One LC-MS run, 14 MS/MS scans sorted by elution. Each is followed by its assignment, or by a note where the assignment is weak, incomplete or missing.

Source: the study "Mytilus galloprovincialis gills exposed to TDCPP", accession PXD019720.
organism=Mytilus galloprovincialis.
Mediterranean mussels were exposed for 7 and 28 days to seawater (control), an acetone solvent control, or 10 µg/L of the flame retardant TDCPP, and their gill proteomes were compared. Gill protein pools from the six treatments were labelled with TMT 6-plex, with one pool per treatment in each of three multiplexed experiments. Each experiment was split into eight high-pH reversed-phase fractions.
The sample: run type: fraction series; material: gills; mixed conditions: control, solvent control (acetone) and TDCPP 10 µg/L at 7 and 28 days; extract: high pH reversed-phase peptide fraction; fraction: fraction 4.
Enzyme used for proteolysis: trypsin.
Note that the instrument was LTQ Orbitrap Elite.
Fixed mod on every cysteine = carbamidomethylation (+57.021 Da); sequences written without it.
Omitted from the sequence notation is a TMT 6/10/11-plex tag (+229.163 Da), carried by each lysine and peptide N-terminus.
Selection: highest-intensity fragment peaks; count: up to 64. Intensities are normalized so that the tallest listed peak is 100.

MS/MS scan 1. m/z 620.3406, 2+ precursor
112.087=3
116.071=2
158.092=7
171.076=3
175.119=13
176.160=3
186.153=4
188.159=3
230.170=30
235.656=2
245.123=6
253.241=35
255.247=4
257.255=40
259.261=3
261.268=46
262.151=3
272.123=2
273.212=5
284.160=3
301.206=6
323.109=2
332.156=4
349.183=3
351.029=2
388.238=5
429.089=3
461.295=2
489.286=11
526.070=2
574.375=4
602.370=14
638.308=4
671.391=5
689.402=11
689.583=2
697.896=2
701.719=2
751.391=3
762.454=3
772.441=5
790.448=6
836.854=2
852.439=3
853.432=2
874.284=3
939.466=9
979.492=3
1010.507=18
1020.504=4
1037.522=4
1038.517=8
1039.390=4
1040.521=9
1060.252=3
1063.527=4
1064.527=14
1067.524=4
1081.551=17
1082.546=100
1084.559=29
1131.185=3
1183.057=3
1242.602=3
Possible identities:
* ASTLSTTSSR - 99%
What each peak is:
ion	m/z
immonium R-NH3	112.09
y1-NH3	158.09
y1	175.12
whole tag	230.17
y2-NH3	245.12
y2	262.15
a1	273.21
b1	301.21
y3-NH3	332.16
y3	349.18
b2	388.24
a3	461.30
b3	489.29
a4	574.38
b4	602.37
y6	638.31
b5-H2O	671.39
b5	689.40
y7	751.39
a6	762.45
b6-H2O	772.44
b6	790.45
y8	852.44
y9	939.47

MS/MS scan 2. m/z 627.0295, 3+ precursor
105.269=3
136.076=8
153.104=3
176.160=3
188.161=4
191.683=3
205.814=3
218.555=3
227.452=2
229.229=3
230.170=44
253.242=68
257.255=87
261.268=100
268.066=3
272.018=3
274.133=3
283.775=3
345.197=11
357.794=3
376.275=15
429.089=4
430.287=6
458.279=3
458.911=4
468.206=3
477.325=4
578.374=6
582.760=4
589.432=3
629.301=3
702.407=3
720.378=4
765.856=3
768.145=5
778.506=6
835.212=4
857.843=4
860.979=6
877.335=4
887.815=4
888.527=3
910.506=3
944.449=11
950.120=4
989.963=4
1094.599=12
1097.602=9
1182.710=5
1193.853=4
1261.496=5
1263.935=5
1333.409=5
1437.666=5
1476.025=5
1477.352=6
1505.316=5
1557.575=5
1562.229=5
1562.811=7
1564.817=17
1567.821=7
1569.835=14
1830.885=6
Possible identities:
* DLNEQDKTTK - 90%
What each peak is:
ion	m/z
whole tag	230.17
b1	345.20
y1	376.28
a2	430.29
b2	458.28
y2	477.33
y3	578.37
y8-H2O++	702.41
b6	944.45

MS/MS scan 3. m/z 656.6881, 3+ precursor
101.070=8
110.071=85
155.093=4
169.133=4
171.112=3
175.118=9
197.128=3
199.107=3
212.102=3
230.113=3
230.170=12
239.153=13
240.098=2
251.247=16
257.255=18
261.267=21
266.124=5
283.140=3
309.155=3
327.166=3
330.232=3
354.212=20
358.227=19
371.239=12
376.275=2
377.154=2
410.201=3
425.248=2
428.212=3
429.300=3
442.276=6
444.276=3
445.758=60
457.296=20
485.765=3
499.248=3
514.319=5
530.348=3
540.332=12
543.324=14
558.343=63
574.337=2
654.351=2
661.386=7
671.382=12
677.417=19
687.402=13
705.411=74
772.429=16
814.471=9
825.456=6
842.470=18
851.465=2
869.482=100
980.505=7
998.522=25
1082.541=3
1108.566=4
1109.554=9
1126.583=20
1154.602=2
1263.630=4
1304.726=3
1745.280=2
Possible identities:
* QVTFHQEPTQTAPVR - 99%
What each peak is:
ion	m/z
immonium Q	101.07
immonium H	110.07
internal PV-CO	169.13
internal PT-CO	171.11
y1	175.12
internal PV	197.13
internal PT	199.11
internal TQ-H2O	212.10
internal TQ	230.11
whole tag	230.17
internal HQ	266.12
internal PTQ-H2O	309.16
internal PTQ	327.17
a1	330.23
y3-NH3	354.21
b1	358.23
y3	371.24
y4-NH3	425.25
internal PTQT	428.21
a2	429.30
y4	442.28
b2	457.30
b6++	485.77
internal PTQTA	499.25
a3	530.35
b3-H2O	540.33
y5	543.32
b3	558.34
y6-NH3	654.35
y6	671.38
a4	677.42
b4-H2O	687.40
b4	705.41
y7	772.43
a5	814.47
b5	842.47
y8-H2O	851.47
y8	869.48
y9-H2O	980.51
y9	998.52
b7-NH3	1082.54
y10-H2O	1108.57
y10-NH3	1109.55
y10	1126.58
y11	1263.63

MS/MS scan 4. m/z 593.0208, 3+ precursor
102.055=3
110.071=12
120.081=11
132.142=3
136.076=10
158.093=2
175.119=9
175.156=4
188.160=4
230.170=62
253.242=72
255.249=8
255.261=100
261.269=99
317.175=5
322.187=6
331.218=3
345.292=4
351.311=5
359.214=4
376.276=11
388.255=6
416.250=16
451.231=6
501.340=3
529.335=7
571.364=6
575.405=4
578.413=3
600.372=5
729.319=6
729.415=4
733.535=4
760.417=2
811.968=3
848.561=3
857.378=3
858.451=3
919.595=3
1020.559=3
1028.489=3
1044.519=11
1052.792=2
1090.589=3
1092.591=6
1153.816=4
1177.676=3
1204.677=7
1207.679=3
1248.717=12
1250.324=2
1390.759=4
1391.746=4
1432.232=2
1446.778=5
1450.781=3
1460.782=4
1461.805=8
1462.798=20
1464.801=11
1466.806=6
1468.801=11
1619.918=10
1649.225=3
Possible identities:
* WIAEEADKK - 90%
What each peak is:
ion	m/z
immonium E	102.06
whole tag	230.17
y1	376.28
a1	388.26
b1	416.25
a2	501.34
b2	529.34
b3	600.37
b4	729.42
y2	733.54
y3	848.56
b5	858.45
y4	919.60
b7	1044.52
y6	1177.68
y7	1248.72

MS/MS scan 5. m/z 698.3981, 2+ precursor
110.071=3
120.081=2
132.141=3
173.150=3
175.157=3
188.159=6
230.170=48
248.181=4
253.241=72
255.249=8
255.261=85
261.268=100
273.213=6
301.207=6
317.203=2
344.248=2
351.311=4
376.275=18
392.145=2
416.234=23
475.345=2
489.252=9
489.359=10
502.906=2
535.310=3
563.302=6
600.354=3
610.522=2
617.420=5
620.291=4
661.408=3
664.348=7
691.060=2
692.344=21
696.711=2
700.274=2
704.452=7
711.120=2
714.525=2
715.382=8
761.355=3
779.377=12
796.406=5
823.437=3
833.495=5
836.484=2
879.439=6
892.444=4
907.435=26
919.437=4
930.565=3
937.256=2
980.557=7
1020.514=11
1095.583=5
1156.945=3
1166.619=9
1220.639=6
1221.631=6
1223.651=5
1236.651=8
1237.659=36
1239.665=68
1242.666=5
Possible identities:
* ADFESQIK - 99%
What each peak is:
ion	m/z
immonium F	120.08
whole tag	230.17
a1	273.21
b1	301.21
y1	376.28
internal DFE	392.15
b2	416.23
y2	489.36
a3	535.31
b3	563.30
y3	617.42
a4	664.35
b4	692.34
y4	704.45
b5	779.38
y5	833.50
a6	879.44
b6	907.44
y6	980.56
b7	1020.51
y7	1095.58

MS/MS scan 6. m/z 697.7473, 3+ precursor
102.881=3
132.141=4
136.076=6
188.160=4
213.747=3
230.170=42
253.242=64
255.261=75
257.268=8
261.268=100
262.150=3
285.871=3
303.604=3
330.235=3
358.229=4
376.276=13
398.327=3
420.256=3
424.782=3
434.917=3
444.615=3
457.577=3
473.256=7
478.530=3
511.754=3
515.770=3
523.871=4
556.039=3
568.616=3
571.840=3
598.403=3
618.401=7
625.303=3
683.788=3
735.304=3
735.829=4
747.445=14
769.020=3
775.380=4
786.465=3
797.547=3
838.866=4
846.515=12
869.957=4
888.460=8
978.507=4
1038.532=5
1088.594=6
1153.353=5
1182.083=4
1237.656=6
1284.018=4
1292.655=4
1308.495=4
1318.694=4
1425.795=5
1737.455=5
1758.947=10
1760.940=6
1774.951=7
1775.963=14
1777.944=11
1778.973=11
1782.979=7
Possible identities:
* QDNSTLKVELEK - 90%
What each peak is:
ion	m/z
whole tag	230.17
a1	330.24
b1	358.23
y1	376.28
b2	473.26
y3	618.40
y4	747.45
b5	775.38
y5	846.52
b6	888.46

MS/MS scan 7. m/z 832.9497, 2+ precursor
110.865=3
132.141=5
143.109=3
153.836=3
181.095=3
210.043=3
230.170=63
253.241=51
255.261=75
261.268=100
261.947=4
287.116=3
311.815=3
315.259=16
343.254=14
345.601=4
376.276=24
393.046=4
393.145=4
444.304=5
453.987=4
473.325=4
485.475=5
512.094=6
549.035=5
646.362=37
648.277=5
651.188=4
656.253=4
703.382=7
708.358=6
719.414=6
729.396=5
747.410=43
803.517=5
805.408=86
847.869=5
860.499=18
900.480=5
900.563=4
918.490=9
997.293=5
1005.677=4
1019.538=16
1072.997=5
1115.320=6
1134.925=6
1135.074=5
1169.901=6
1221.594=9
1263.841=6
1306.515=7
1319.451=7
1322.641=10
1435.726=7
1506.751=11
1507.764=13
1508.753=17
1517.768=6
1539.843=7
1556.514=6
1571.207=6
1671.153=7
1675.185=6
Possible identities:
* LTSDTLPGCDK - 99%
What each peak is:
ion	m/z
whole tag	230.17
a1	315.26
b1	343.25
y1	376.28
b2	444.30
b4	646.36
y4	708.36
a5	719.41
b5-H2O	729.40
b5	747.41
y5	805.41
b6	860.50
y6-H2O	900.48
y6	918.49
y7	1019.54
y9	1221.59
y10	1322.64

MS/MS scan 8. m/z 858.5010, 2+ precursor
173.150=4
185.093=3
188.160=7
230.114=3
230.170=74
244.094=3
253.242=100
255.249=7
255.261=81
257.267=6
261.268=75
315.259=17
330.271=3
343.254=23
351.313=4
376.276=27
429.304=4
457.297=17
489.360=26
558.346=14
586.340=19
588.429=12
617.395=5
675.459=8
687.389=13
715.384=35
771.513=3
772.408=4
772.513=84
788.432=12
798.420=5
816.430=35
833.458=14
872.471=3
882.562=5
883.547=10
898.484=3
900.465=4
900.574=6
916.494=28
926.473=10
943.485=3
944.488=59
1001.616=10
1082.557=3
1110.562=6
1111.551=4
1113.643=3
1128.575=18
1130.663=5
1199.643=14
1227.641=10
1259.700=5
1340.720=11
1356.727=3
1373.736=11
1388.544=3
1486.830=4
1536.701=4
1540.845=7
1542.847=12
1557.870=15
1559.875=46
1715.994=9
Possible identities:
* LNEETQPSVLK - 99%
What each peak is:
ion	m/z
internal PS	185.09
internal TQ	230.11
whole tag	230.17
internal NE	244.09
a1	315.26
b1	343.25
y1	376.28
a2	429.30
b2	457.30
y2	489.36
a3	558.35
b3	586.34
y3	588.43
y4	675.46
a4	687.39
b4	715.38
y5	772.51
a5	788.43
b5-H2O	798.42
b5	816.43
y6-H2O	882.56
y6-NH3	883.55
y6	900.57
a6	916.49
b6-H2O	926.47
b6	944.49
y7	1001.62
b8-H2O	1110.56
b8-NH3	1111.55
y8-NH3	1113.64
b8	1128.58
y8	1130.66
a9	1199.64
b9	1227.64
y9	1259.70
b10	1340.72
y10-NH3	1356.73
y10	1373.74
precursor	1715.99

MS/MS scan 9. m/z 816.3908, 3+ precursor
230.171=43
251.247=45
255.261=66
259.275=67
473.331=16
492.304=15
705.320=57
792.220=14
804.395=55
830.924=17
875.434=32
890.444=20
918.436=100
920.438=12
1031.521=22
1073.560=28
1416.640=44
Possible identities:
* WCEVNIPNSNEAGQQTQSR - 90%
What each peak is:
ion	m/z
whole tag	230.17
b3	705.32
b4	804.40
y8	875.43
a5	890.44
b5	918.44
b6	1031.52
y13	1416.64

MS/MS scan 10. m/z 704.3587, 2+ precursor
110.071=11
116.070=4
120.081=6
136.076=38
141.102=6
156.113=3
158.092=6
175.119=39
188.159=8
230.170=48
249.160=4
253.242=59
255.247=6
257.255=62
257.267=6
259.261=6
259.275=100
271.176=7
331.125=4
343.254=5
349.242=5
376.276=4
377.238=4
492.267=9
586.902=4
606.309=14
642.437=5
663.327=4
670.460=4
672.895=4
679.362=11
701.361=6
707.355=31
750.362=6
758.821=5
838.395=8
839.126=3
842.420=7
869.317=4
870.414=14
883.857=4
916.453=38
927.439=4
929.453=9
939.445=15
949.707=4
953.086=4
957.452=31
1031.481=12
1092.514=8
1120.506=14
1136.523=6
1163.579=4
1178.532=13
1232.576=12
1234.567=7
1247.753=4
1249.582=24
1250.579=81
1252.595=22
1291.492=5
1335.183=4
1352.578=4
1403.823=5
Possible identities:
* FDNTYSYIR - 99%
What each peak is:
ion	m/z
immonium F	120.08
immonium Y	136.08
y1-NH3	158.09
y1	175.12
whole tag	230.17
y2-NH3	271.18
internal DNT	331.13
a1	349.24
b1	377.24
b2	492.27
b3	606.31
a4	679.36
y5	701.36
b4	707.36
a5	842.42
b5	870.41
y7	916.45
a6	929.45
b6-H2O	939.45
b6	957.45
y8	1031.48
a7	1092.51
b7	1120.51

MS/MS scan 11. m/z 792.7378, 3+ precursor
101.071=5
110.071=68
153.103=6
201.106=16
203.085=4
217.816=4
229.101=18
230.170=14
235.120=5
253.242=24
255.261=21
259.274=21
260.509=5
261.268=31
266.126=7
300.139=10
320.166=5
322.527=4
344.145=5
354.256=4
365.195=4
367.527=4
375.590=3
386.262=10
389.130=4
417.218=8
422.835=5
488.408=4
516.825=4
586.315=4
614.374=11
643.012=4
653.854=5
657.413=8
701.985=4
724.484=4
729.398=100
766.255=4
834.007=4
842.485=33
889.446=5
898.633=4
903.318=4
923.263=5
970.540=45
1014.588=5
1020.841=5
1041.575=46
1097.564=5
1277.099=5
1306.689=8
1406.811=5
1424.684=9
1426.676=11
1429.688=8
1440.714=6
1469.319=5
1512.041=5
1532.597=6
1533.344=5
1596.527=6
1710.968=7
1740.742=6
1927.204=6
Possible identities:
* GVIDDIQAHQVMTGQHPMAV - 90%
What each peak is:
ion	m/z
immonium Q	101.07
immonium H	110.07
internal PM-CO	201.11
internal MA	203.09
internal PM	229.10
whole tag	230.17
internal HP	235.12
internal HQ	266.13
internal PMA	300.14
y3	320.17
internal IDD	344.15
internal HQV	365.20
b2	386.26
y4	417.22
b4	614.37
b10++	653.85
b5	729.40
b6	842.49
b7	970.54
b8	1041.58
b10	1306.69

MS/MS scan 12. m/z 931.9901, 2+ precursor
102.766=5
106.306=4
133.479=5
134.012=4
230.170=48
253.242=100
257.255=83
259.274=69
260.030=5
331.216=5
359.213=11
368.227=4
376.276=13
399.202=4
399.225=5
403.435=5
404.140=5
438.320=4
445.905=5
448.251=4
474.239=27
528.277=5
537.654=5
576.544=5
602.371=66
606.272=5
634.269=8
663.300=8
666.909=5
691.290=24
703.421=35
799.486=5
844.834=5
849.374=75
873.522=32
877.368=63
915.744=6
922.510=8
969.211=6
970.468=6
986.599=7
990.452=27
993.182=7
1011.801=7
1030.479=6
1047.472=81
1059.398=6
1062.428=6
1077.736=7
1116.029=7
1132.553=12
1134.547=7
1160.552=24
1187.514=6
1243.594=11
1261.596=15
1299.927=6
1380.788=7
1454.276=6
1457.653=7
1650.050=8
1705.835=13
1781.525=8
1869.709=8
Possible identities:
* EDCGWIGITPEK - 99%
What each peak is:
ion	m/z
whole tag	230.17
a1	331.22
b1	359.21
y1	376.28
internal CGW	404.14
b2	474.24
y3	602.37
a3	606.27
b3	634.27
a4	663.30
b4	691.29
y4	703.42
a5	849.37
y6	873.52
b5	877.37
y7	986.60
b6	990.45
b7	1047.47
b8	1160.55
b9-H2O	1243.59
b9	1261.60

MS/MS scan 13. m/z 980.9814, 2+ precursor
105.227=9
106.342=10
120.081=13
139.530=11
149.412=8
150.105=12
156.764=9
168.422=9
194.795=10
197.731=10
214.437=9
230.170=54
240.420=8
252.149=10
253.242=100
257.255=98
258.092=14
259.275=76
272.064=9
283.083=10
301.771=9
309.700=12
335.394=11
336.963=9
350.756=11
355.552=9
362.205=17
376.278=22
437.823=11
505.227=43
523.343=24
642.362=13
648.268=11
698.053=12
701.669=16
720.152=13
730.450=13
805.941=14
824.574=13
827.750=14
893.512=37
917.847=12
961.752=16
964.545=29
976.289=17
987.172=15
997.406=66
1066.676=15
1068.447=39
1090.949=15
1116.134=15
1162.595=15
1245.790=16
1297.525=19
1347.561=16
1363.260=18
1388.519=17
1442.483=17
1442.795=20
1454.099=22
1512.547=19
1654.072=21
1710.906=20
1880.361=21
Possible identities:
* CDFETDAPCIFK - 90%
What each peak is:
ion	m/z
immonium F	120.08
whole tag	230.17
a1	362.21
y1	376.28
b2	505.23
y2	523.34
y5	893.51
y6	964.55
b6	997.41
b7	1068.45
y8-H2O	1162.60

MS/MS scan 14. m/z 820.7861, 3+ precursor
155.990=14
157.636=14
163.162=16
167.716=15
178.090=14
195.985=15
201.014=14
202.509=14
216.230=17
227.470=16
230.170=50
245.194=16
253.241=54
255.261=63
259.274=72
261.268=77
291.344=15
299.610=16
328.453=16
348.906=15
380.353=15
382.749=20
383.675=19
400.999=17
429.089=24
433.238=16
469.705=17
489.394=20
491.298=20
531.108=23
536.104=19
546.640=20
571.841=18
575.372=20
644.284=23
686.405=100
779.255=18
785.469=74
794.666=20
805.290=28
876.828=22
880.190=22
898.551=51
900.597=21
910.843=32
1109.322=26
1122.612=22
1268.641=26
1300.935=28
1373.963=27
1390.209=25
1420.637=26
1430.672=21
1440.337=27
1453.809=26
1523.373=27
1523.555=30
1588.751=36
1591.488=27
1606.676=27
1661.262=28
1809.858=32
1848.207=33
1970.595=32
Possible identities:
* QAGTVVLMLSSPEEDVQAK - 60%
What each peak is:
ion	m/z
whole tag	230.17
y3	575.37
b5	686.41
b6	785.47
b7	898.55